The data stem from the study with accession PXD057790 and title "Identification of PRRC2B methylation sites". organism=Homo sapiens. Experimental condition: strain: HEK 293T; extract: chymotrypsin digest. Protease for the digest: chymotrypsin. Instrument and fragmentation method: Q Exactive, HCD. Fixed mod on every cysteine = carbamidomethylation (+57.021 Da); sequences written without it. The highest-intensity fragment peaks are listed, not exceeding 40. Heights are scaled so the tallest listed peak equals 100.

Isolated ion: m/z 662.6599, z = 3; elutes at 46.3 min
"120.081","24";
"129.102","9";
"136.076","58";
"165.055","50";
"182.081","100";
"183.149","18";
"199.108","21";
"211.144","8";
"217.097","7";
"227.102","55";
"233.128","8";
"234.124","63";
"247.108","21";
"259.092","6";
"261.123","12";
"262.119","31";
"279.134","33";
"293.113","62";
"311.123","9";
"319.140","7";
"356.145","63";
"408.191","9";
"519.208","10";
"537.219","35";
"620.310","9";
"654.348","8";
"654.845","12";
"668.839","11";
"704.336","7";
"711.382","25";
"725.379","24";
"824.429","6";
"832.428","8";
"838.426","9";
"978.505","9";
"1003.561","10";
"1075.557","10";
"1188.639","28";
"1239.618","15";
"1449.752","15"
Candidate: NFGQKEKPYFPIPEEY
ID confidence: 99%
Next best: none found
Error: +0.4 ppm
Intensity explained: 75%
Bond coverage: 9 of 15
Protein's organism: Homo sapiens
Neutral mass: 1984.958 Da
Order taken from the database: N1-F2, Q4-E6, P8-F10, P13-E14
Fragment matches: y1 at 182.08 | a2 at 234.12 | PEE internal at 356.15 | y2-H2O at 293.11 | imm. Y at 136.08 | PE internal at 227.10 | y4 at 537.22 | b2 at 262.12 | b12^2 at 725.38 | imm. F at 120.08 | PE-CO internal at 199.11 | PI-CO internal at 183.15 | b12 at 1449.75 | b10 at 1239.62 | PY internal at 261.12 | b11^2 at 668.84 | y4-H2O at 519.21 | PYF internal at 408.19 | b14^2 at 838.43 | b10^2 at 620.31 | y2 at 311.12 | PI internal at 211.14 | b7 at 832.43 | PY-CO internal at 233.13 | b3 at 319.14 | b6 at 704.34 | EE internal at 259.09